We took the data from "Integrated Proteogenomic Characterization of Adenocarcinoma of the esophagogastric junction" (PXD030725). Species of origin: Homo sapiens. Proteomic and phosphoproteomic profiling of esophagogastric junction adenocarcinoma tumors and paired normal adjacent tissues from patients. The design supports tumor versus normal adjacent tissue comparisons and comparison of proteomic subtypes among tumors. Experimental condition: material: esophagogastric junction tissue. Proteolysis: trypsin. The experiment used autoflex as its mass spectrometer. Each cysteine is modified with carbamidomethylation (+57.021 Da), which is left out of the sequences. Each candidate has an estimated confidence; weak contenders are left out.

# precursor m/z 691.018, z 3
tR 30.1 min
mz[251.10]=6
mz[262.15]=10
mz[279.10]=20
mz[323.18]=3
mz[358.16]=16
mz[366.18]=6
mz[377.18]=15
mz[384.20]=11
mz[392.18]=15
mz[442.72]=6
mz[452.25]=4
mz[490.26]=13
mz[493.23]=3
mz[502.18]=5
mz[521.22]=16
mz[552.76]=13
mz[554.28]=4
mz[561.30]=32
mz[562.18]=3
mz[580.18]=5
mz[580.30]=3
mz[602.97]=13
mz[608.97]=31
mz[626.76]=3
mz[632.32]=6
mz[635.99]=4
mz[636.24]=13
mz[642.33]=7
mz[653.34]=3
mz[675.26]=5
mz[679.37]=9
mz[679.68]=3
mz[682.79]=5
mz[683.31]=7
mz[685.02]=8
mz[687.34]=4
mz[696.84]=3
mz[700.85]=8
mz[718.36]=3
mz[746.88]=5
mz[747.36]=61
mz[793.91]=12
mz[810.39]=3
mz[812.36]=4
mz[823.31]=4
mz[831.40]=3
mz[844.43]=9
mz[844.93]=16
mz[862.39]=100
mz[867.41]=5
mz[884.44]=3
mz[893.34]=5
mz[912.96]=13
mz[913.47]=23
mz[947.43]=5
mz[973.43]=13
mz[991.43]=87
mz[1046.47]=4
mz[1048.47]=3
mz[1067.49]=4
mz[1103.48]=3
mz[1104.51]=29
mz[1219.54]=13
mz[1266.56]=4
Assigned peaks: {"608.97": "y17³⁺", "913.47": "y8", "844.93": "b16-H2O²⁺", "912.96": "y17²⁺", "793.91": "y15²⁺", "384.20": "b3", "844.43": "y16²⁺", "679.37": "y6", "685.02": "p-H2O³⁺", "700.85": "y13²⁺", "632.32": "y12²⁺", "452.25": "y4", "554.28": "y10²⁺", "580.30": "y5", "653.34": "b6-H2O", "696.84": "b13²⁺", "810.39": "b15²⁺"}
Candidates, best first:
#1 FVHTSVHGVGHSFVQSAFK, 0.99
PTMs: none
Molecular formula: C96H139N27O25
Calculated monoisotopic mass: 2070.0435 Da
Cleavages seen: 10 of 18
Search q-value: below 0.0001
Protein's organism: Homo sapiens
Residues the ladder does not order: F1-V2, S5-V6, G8-V9, G10-H11, S12-F13, S16-K19
Likely co-fragmented peptide: YDIEDGEAIDSR, charge 2, m/z 691.81; its peaks: y2 262.15, b2 279.10, y3 377.18, b3 392.18, y4 490.26, b4 521.22, y5 561.30, b5 636.24, y7 747.36, y8 862.39, b8 893.34, y9 991.43, y10 1104.51, y11 1219.54